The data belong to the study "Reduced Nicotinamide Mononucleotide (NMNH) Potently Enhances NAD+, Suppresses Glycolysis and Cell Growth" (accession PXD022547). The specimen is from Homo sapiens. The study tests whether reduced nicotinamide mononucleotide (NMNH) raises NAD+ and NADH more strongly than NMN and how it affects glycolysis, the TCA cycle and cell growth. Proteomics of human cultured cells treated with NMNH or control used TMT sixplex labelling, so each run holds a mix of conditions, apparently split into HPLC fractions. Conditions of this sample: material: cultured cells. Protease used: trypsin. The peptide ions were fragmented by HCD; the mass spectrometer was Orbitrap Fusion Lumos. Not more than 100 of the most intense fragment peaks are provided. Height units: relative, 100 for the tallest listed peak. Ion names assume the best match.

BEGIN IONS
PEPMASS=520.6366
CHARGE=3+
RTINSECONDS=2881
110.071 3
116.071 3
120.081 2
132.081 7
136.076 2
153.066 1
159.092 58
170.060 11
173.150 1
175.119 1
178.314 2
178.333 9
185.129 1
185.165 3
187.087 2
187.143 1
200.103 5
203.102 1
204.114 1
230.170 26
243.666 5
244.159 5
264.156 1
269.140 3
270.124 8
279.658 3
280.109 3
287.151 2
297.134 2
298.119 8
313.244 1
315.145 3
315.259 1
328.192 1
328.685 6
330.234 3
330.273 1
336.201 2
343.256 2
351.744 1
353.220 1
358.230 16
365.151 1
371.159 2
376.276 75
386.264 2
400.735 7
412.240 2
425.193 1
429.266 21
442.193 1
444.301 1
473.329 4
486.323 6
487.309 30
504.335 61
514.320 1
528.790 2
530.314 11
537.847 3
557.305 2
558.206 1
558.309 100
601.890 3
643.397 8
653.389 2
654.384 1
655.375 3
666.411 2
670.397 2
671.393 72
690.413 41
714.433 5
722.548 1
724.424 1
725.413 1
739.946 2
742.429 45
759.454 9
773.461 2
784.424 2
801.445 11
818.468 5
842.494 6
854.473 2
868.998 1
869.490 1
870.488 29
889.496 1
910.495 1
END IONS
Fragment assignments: y1 +K(tmt) 376.276, y2 +Q 504.335, y3 +W 690.413, y4 +Q 818.468, b1 +(tmt)-Q 358.230, b2 +A 429.266, b3 +E 558.309, b4 +L 671.393, b5 +A 742.429, b6 +Q 870.488, y2-H2O 486.323, y2-NH3 487.309, y2-NH3^2 244.159, y4-NH3 801.445, b2-NH3 412.240, b5-H2O 724.424, a1 330.234, a3 530.314, a4 643.397, a5 714.433, a6 842.494, LA internal 185.129, AQ internal 200.103, QW-CO internal 287.151, QW internal 315.145, immonium W 159.092, whole tag 230.170
Proposed peptide: (tmt)-QAELAQWQK(tmt) [99%]
Mods: a TMT 6/10/11-plex tag on the N-terminus and a TMT 6/10/11-plex tag on K9
Elemental formula: C65[13C]8H116N16[15N]2O19
Mass error: +0.4 ppm
Explained intensity: 79%
Bonds covered: 8 of 8
Protein's organism: Homo sapiens
Residues the ladder does not order: none